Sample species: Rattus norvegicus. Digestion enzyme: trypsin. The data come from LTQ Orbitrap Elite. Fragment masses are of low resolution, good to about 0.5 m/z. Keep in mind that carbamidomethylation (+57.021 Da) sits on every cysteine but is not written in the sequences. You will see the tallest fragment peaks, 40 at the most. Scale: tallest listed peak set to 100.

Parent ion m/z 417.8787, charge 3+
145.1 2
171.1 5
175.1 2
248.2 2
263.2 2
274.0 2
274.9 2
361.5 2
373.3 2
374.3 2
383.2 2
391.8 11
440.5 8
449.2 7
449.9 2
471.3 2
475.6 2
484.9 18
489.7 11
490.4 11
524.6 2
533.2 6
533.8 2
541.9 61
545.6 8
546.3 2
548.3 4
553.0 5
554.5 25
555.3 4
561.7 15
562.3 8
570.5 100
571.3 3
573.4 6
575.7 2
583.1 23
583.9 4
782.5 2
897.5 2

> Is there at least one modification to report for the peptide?
Nope.

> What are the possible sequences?
- SGEVFDKDLNK - 99%

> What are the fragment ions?
374.3 y3 +LNK
440.5 y7^2
489.7 y8^2 +V
554.5 y9^2 +E
583.1 y10^2 +G
145.1 b2 +SG
274.0 b3 +E
471.3 y4-H2O
545.6 y9-H2O^2 or y9-NH3^2

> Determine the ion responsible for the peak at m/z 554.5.
m/z 554.5 is due to y9^2, that is, the last 9 residues (EVFDKDLNK), charge 2+.

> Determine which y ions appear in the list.
y3, y7, y8, y9 and y10.